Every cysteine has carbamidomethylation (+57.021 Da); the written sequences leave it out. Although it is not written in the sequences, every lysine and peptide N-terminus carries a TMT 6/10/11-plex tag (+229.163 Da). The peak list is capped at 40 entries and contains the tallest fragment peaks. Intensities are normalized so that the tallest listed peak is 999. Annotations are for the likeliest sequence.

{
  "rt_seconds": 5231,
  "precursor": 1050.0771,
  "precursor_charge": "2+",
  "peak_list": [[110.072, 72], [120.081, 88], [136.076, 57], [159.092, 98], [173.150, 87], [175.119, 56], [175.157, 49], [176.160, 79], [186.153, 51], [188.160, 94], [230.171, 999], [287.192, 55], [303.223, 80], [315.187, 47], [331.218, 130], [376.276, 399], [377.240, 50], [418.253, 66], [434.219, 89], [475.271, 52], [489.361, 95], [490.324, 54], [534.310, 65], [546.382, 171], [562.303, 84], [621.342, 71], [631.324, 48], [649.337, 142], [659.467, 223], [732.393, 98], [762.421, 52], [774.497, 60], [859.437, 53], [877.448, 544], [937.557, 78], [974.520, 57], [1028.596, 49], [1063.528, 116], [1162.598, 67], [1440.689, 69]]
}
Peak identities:
230.171: tag ion
877.448: b7
376.276: y1
659.467: y4
546.382: y3
649.337: b5
331.218: b1
1063.528: b8
159.092: W immonium
489.361: y2
562.303: b4
303.223: a1
937.557: y6
621.342: a5
1440.689: b11
1162.598: b9
418.253: b2
534.310: a4
774.497: y5
136.076: Y immonium
859.437: b7-18
475.271: b3
762.421: b6
631.324: b5-18
First choice: TSGSSLDWVYDLGIK
ID confidence: confident
Other contenders: none
Formula: C90[13C]8H153N19[15N]2O29
Theoretical neutral mass: 2098.1352 Da
Precursor mass error: +2.1 ppm
Explained intensity: 78%
Protein: Mast cell carboxypeptidase A (Cpa3, P15089)
Position in protein: 358-372
Taxon: Mus musculus

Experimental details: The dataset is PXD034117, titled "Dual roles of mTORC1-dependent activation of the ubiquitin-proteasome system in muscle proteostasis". The sample was prepared from Mus musculus. Experimental condition: material: skeletal muscle. The digest was prepared with trypsin. Instrument | Q Exactive HF.